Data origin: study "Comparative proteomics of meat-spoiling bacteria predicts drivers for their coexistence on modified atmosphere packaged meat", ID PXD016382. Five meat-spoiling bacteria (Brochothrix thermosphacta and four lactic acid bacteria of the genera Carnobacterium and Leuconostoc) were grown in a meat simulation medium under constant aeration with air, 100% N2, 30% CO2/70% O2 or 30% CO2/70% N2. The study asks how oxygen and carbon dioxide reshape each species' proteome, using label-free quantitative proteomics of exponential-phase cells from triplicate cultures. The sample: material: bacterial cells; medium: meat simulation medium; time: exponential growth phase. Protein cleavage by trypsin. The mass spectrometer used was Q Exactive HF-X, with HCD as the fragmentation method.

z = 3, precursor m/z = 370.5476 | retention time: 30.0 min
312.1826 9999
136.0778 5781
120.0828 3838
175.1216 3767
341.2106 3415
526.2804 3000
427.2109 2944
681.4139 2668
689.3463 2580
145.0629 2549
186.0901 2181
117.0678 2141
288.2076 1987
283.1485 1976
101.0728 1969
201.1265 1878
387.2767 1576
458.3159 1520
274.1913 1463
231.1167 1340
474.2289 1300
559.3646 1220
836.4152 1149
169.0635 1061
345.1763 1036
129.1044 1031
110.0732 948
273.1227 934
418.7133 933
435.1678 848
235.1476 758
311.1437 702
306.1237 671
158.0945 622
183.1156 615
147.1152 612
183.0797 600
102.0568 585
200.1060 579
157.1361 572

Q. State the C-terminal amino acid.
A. Arginine, i.e. R.

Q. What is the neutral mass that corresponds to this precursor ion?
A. 1108.621 Da, i.e. (m/z − 1.00728) × 3.

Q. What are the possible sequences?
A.
- QGHEVTAIVR, probability 0.99

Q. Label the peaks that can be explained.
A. {"175.12": "y1", "274.19": "y2", "387.28": "y3", "458.32": "y4", "559.36": "y5", "186.09": "b2", "169.06": "b2-NH3", "306.12": "b3-NH3", "435.17": "b4-NH3", "101.07": "a1", "158.09": "a2", "102.06": "Imm-E", "110.07": "Imm-H"}

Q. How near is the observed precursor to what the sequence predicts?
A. Expected m/z 370.5402; deviation +19.8 ppm.

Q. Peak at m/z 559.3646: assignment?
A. mz=559.3646; ion=y5; description=the last 5 residues (TAIVR), charge 1+

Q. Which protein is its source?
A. NADH-flavin reductase (BTBSAS_80018, A0A1D2KRD8, Brochothrix thermosphacta), residues 23 to 32.

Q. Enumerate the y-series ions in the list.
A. y1, y2, y3, y4 and y5.